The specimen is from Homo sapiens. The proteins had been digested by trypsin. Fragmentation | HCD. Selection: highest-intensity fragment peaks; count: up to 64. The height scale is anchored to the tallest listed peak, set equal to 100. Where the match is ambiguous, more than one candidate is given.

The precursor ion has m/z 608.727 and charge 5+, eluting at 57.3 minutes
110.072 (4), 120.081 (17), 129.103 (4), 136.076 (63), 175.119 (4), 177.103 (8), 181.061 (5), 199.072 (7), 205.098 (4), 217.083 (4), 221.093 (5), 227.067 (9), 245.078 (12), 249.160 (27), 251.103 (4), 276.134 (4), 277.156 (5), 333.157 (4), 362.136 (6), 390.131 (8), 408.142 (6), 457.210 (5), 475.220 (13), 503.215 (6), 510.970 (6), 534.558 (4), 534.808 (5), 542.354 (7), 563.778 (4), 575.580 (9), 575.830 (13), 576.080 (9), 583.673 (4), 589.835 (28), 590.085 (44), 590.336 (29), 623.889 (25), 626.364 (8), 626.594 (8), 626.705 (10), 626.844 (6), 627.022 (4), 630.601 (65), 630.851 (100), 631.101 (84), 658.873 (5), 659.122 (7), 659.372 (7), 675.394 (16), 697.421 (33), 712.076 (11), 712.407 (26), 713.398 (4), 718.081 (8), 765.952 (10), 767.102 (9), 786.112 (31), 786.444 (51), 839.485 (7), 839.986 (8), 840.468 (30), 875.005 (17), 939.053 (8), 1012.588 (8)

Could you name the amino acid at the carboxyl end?
R (arginine).

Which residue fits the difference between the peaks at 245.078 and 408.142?
The gap amounts to 163.064; the matching residue is tyrosine (Y) at residue mass 163.063.

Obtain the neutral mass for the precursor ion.
Subtract 1.00728 from the m/z and multiply the result by 5: 3038.599 Da.

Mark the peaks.
y1 +R (175.119) | y9++ (542.354) | y10++ +Y (623.889) | y11++ +F (697.421) | y12++ +H (765.952) | y12+++ (510.970) | y13++ +F (839.485) | y14++ +A (875.005) | y14+++ (583.673) | y15++ +K (939.053) | y15+++ (626.364) | y16++ +F (1012.588) | y16+++ (675.394) | y17+++ +Q (718.081) | y18+++ +F (767.102) | y19+++ +G (786.112) | y20+++ +Y (840.468) | b2 +ED (245.078) | b3 +Y (408.142) | b2-H2O (227.067) | b3-H2O (390.131) | b4-H2O (503.215) | a2 (217.083) | internal GFQ (333.157) | imm(H) (110.072) | imm(F) (120.081) | imm(Y) (136.076) | y19+++ M+1 (786.444) | y13++ M+1 (839.986)

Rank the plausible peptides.
EDYIYGFQFKAFHFYLTRALQLLR (prob. 99%)

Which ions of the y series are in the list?
y1, y9, y10, y11, y12, y13, y14, y15, y16, y17, y18, y19 and y20.